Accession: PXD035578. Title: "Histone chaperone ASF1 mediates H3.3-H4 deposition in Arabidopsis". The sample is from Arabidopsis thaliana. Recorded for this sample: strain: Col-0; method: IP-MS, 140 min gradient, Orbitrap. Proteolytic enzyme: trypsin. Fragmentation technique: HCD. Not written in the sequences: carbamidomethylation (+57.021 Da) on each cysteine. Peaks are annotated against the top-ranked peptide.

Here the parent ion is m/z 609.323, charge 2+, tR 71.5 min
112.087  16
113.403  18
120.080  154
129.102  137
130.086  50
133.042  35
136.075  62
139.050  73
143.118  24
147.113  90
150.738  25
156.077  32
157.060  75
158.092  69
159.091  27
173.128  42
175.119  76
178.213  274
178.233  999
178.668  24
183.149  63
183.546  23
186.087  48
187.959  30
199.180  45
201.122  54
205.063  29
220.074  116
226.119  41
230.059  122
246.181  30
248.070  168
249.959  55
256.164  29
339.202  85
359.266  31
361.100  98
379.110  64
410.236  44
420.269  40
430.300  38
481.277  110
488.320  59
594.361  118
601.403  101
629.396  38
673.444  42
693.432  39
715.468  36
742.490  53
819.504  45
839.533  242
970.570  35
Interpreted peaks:
147.113  y1
246.181  y2
359.266  y3
430.300  y4
629.396  y6
742.490  y7
839.533  y8
420.269  y8++
970.570  y9
248.070  b2
379.110  b3
129.102  y1-H2O
130.086  y1-NH3
230.059  b2-H2O
361.100  b3-H2O
133.042  a1
220.074  a2
256.164  int. AAL
339.202  int. PLQ
410.236  int. PLQA
481.277  int. PLQAA
594.361  int. PLQAAL
Match: CSMPLQAALVK
Chance of being right: 99%
Share of listed intensity explained: 40%; Bonds covered: 8 of 10; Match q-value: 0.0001; Neutral mass: 1216.631 Da; Stretches of unproven order: C1-S2, Q6-A7